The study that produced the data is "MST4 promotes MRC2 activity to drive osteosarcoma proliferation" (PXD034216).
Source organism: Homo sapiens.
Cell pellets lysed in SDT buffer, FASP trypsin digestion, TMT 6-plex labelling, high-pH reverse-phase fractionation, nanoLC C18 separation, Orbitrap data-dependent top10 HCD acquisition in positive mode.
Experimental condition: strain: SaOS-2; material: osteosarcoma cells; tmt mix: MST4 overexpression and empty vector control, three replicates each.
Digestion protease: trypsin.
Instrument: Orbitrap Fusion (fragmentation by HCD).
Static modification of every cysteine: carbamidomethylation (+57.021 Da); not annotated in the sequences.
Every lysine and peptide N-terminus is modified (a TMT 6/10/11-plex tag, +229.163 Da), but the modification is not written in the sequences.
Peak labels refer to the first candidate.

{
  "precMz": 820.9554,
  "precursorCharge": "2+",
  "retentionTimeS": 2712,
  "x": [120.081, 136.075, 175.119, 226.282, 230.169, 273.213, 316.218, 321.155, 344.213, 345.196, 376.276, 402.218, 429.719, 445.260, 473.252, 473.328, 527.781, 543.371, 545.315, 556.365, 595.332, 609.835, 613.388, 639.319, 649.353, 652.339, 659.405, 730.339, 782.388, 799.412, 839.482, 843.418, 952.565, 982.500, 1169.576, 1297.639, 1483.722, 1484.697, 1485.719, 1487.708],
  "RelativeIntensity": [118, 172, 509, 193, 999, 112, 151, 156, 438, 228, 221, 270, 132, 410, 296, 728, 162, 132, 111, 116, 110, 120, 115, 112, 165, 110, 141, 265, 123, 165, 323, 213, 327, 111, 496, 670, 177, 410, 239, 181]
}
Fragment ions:
230.169 → whole tag
316.218 → a(1)
344.213 → b(1)
376.276 → y(1)
473.328 → y(2)
649.353 → y(9)^2+
659.405 → y(3)
782.388 → b(5)
982.500 → b(7)
Best hit: NPPEDSLWPK (99%)
Modifications: only the fixed ones; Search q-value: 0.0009; Species: Homo sapiens; Order taken from the database: P2-D5, S6-L7